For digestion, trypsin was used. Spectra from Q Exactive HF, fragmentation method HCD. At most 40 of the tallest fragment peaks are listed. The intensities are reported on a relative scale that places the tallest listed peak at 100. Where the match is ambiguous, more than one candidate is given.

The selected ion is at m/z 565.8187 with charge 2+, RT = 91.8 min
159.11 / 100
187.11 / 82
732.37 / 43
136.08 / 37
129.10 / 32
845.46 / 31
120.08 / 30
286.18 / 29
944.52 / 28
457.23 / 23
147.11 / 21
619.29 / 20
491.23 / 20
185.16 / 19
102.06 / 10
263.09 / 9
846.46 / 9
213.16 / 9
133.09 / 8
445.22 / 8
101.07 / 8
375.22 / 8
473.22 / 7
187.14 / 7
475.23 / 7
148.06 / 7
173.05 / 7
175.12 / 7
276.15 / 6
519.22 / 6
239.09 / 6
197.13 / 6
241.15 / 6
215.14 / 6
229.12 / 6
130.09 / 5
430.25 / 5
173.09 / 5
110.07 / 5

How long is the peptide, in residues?
Residues: 10.

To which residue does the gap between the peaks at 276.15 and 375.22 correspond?
Between the peaks lies a gap of 99.07, matching valine (V), for which the residue mass is 99.07.

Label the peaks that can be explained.
147.11 y1 +K, 276.15 y2 +E, 375.22 y3 +V, 619.29 y5 +DE, 732.37 y6 +L, 845.46 y7 +L, 944.52 y8 +V, 187.11 b2 +SV, 286.18 b3 +V, 129.10 y1-H2O, 130.09 y1-NH3, 159.11 a2, 185.16 int(VL-CO), 213.16 int(VL), 229.12 int(LD), 457.23 int(LDEV), 102.06 immonium E

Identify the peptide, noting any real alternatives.
SVVLLDEVEK
Confidence in the match: 0.99

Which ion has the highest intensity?
m/z 159.11: a2, the first 2 residues (SV), charge 1+, minus CO.

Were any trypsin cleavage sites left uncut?
None present.